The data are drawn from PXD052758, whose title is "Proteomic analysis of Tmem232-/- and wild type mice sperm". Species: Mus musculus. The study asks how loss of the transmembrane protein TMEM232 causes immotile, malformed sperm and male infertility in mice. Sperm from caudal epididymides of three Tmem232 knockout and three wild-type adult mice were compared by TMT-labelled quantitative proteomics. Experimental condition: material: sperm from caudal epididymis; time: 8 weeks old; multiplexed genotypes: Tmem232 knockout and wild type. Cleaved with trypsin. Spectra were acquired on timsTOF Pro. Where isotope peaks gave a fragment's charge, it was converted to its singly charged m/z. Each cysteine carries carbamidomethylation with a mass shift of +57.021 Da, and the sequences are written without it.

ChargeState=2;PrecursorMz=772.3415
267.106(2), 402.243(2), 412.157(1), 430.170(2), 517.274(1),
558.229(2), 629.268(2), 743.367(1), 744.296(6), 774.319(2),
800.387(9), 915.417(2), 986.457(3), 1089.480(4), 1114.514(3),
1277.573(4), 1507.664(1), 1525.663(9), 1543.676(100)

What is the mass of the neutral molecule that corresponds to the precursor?
A neutral mass of 1542.668 Da follows from (m/z − 1.00728) × 2.

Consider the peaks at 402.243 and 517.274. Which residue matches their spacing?
Observed difference: 115.031. Matching residue: aspartate (D). Residue mass: 115.027.

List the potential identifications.
HEYQAN(deam)GPEDLNR (99%)

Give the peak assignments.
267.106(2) b2, 402.243(2) y3, 412.157(1) b3-H2O, 430.170(2) b3, 517.274(1) y4,
558.229(2) b4, 629.268(2) b5, 743.367(1) y6, 744.296(6) b6, 774.319(2) unassigned,
800.387(9) y7, 915.417(2) y8, 986.457(3) y9, 1089.480(4) unassigned, 1114.514(3) y10,
1277.573(4) y11, 1507.664(1) unassigned, 1525.663(9) unassigned, 1543.676(100) parent